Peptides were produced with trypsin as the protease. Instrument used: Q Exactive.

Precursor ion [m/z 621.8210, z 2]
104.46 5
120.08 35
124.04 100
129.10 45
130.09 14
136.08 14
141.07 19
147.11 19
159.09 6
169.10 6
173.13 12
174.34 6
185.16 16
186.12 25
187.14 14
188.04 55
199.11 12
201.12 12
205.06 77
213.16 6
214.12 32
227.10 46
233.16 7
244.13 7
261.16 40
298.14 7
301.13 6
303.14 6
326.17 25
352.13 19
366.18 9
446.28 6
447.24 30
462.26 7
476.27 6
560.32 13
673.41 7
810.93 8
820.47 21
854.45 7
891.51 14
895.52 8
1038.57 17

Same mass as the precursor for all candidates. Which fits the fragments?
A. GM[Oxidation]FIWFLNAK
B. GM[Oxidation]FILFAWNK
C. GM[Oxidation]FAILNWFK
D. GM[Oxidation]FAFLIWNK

It is D, GM[Oxidation]FAFLIWNK.

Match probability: 0.99
Fragment annotation:
147.11  y1
261.16  y2
447.24  y3
560.32  y4
673.41  y5
820.47  y6
891.51  y7
1038.57  y8
205.06  b2
352.13  b3
129.10  y1-H2O
130.09  y1-NH3
244.13  y2-NH3
141.07  b2-CH4SO
366.18  FAF internal
120.08  imm F
159.09  imm W